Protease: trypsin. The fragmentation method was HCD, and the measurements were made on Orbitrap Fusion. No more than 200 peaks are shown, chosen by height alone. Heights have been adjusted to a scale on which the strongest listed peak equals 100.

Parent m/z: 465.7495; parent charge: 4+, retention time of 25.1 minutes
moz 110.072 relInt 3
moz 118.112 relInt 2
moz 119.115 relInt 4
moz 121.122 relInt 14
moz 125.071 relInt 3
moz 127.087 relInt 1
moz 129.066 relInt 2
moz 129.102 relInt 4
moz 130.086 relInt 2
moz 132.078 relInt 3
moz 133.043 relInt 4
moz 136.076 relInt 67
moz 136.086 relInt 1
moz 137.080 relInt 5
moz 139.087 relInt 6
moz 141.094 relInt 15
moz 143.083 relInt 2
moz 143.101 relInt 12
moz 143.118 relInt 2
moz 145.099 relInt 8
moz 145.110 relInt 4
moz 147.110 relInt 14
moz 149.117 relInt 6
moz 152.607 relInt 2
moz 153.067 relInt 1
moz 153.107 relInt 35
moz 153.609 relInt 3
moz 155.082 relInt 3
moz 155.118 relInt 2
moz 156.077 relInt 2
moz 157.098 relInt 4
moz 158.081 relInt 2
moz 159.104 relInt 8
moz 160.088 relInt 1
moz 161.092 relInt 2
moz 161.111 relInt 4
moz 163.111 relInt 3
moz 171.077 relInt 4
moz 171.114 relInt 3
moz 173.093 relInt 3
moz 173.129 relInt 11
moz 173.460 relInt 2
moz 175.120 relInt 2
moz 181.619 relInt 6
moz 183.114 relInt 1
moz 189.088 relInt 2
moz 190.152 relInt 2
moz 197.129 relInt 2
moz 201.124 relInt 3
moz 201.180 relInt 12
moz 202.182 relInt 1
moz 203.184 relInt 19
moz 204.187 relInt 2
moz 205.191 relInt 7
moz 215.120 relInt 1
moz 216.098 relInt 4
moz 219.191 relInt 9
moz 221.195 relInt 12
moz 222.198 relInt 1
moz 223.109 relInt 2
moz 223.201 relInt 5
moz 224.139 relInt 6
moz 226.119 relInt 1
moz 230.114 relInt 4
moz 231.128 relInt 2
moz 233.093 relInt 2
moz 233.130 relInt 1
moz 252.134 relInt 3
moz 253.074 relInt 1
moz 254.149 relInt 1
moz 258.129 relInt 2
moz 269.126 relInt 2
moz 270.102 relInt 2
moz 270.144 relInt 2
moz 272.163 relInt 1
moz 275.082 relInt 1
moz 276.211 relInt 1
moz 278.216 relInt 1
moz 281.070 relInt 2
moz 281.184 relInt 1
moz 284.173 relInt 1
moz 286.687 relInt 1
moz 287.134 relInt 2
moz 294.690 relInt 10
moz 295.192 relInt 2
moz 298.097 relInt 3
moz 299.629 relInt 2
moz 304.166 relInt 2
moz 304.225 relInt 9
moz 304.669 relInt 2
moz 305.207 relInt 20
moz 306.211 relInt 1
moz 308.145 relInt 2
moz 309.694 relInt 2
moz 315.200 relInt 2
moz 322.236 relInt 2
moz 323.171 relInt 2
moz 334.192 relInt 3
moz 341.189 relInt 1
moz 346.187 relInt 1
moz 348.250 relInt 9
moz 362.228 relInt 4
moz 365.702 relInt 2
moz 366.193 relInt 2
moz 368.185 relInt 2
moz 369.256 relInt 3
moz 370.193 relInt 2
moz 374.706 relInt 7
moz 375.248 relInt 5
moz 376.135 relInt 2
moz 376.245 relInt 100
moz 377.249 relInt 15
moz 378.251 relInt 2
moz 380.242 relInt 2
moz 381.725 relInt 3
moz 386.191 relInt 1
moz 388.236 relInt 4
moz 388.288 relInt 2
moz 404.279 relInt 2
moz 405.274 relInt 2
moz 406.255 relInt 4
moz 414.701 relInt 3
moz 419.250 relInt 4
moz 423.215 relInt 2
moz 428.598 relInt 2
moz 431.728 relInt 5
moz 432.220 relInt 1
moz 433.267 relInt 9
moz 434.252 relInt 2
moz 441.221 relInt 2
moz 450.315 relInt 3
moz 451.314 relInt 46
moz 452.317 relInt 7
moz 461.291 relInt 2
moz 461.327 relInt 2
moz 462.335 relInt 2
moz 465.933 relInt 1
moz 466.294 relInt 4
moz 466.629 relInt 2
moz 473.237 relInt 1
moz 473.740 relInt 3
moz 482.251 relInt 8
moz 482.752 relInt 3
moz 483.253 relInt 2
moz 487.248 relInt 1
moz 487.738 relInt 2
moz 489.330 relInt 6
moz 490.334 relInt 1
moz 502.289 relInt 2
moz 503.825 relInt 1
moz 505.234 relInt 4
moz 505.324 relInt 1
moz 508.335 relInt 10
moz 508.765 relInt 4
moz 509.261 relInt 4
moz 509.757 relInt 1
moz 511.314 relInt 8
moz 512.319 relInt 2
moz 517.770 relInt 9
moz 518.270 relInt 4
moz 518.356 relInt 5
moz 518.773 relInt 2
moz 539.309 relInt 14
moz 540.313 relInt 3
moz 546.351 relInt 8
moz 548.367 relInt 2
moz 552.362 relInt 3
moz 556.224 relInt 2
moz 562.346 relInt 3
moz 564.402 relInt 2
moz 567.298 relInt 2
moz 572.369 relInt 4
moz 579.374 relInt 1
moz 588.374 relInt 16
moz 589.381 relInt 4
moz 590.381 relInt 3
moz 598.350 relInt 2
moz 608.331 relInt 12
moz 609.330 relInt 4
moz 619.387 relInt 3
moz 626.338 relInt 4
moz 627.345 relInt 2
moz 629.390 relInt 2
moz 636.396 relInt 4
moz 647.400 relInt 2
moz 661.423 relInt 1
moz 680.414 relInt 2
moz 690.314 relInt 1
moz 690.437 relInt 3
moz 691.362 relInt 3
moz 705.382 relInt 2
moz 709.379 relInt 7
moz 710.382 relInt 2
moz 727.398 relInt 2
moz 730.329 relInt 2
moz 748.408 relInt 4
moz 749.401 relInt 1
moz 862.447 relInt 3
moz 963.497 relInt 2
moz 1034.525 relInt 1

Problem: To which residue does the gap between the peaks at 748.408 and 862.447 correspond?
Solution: The distance between the peaks is 114.039, which fits the residue mass of asparagine (N), 114.043.

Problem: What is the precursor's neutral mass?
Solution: Result 1858.969 Da; calc: (m/z − 1.00728) × 4.

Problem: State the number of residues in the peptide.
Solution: Length: 11 residues.

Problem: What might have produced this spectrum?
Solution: [iTRAQ8plex]-AYSTVATNC[Carbamidomethyl]HK[iTRAQ8plex]
Confidence: 99%
Also possible: nothing close

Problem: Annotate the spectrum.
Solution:
451.31 → y1
588.37 → y2
294.69 → y2^2
748.41 → y3
374.71 → y3^2
862.45 → y4
431.73 → y4^2
963.50 → y5
482.25 → y5^2
1034.53 → y6
517.77 → y6^2
567.30 → y7^2
376.25 → b1
539.31 → b2
626.34 → b3
727.40 → b4
366.19 → y3-NH3^2
423.22 → y4-NH3^2
473.24 → y5-H2O^2
473.74 → y5-NH3^2
508.77 → y6-H2O^2
608.33 → b3-H2O
709.38 → b4-H2O
348.25 → a1
511.31 → a2
598.35 → a3
143.12 → int(VA-CO)
155.08 → int(AT-H2O)
161.09 → int(ST-CO)
171.08 → int(ST-H2O)
171.11 → int(VA)
173.09 → int(AT)
173.13 → int(TV-CO)
183.11 → int(TV-H2O)
189.09 → int(ST)
201.12 → int(TV)
216.10 → int(TN)
270.10 → int(C[Carbamidomethyl]H-CO)
275.08 → int(NC[Carbamidomethyl])
287.13 → int(ATN)
298.10 → int(C[Carbamidomethyl]H)
110.07 → Imm-H
133.04 → Imm-C(cam)
136.08 → Imm-Y
118.11 → reporter ion
119.12 → reporter ion
121.12 → reporter ion
137.08 → Imm-Y iso1
295.19 → y2^2 iso1
377.25 → b1 iso1
378.25 → b1 iso2
452.32 → y1 iso1
482.75 → y5^2 iso1
483.25 → y5^2 iso2
509.26 → y6-H2O^2 iso1
512.32 → a2 iso1
518.27 → y6^2 iso1
518.77 → y6^2 iso2
540.31 → b2 iso1
589.38 → y2 iso1
590.38 → y2 iso2
609.33 → b3-H2O iso1
627.35 → b3 iso1
710.38 → b4-H2O iso1